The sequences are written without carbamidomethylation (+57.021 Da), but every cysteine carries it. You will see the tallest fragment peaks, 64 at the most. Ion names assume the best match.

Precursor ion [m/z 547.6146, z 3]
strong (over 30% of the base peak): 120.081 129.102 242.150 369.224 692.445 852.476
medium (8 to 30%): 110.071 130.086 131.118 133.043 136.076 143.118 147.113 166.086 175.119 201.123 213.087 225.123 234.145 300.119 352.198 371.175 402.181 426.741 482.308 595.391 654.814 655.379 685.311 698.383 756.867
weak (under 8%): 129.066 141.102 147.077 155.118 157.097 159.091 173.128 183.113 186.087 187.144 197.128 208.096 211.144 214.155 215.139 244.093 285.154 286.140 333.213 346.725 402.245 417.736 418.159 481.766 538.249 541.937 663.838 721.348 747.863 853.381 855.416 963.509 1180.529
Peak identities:
129.102,y1-H2O
130.086,y1-NH3
147.113,y1
183.113,b2-NH3
234.145,y2
333.213,y3
541.937,parent-NH3^3+
654.814,b14^2+
655.379,b7
663.838,y14^2+
685.311,y7
721.348,y15^2+
747.863,b16^2+
756.867,y16^2+
855.416,y9
Suggested sequence: KADIGVAMGIAGSDVSK, carrying a sodium ion in place of a proton (+21.982 Da) at an undetermined site, uncertain, 40%; something else, uncertain, 60%
Measured neutral mass: 1639.822 Da

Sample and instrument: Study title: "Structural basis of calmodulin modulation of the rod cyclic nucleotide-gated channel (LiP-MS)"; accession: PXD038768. The sample was prepared from Bos taurus. Conditions of this sample: material: rod outer segment membranes. The peptides result from digestion with trypsin. The fragmentation method was HCD, and the measurements were made on Orbitrap Exploris 480.